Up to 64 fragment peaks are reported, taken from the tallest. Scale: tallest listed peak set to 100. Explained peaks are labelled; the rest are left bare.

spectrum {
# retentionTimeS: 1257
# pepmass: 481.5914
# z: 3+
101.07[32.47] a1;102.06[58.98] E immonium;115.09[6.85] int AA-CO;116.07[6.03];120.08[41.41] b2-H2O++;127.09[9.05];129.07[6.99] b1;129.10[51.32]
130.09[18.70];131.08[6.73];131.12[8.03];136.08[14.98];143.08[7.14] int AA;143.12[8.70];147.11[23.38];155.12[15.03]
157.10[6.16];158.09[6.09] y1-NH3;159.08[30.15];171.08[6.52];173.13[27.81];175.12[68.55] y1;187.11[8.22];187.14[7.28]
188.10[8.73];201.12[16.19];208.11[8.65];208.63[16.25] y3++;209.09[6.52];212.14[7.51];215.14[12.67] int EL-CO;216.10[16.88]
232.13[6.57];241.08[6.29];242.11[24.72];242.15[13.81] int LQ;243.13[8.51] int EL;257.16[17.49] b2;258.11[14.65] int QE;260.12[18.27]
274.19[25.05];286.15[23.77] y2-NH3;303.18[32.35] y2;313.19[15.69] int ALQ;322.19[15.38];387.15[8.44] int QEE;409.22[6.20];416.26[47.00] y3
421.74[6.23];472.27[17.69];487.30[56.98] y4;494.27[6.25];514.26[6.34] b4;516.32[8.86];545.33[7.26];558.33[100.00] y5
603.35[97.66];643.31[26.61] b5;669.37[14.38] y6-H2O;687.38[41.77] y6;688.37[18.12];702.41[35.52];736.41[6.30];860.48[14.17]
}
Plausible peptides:
1) (cam)-AKQEELEAALQR [fair, 65%]
2) AK(cam)QEELEAALQR [speculative, 20%]
3) another sequence or form [speculative, 15%]
Organism: Homo sapiens
Precursor neutral mass: 1441.752 Da

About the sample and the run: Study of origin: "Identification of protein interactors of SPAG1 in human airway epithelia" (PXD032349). Source organism: Homo sapiens. For digestion, trypsin was used. The instrument in this experiment was Q Exactive HF; ions were fragmented by HCD.